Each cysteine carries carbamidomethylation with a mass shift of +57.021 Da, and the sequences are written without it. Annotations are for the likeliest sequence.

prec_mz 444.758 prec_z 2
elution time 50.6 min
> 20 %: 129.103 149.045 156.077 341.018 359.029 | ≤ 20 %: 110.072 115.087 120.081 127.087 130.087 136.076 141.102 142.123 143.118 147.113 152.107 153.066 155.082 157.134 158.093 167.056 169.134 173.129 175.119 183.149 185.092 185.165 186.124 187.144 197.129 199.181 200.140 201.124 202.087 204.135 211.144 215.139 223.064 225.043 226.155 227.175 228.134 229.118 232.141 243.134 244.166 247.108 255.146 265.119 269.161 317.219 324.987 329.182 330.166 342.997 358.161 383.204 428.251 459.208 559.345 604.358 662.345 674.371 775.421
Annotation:
- 147.11: y1
- 204.14: y2
- 317.22: y3
- 559.35: y5
- 674.37: y6
- 775.42: y7
- 215.14: b2
- 330.17: b3
- 129.10: y1-H2O
- 130.09: y1-NH3
- 186.12: y2-H2O
- 428.25: y4-H2O
- 197.13: b2-H2O
- 187.14: a2
Best hit: LTDLELGK
How sure: fairly confident
Alternatives: none
Modifications: none
Monoisotopic mass: 887.4964 Da
Bond coverage: 6 of 7
Protein: Vacuolar protein sorting-associated protein 54 (Vps54, Q5SPW0)
Position in protein: 587-594
Stretches of unproven order: L4-E5

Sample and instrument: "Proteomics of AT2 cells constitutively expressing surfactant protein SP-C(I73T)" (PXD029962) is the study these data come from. The sample comes from Mus musculus. Experimental condition: strain: C57BL/6J; material: isolated lung alveolar type 2 cells; genotype: Sftpc I73T knock-in (I73T/CreERT). The digest was prepared with trypsin. Instrument: Q Exactive HF; fragmentation: HCD.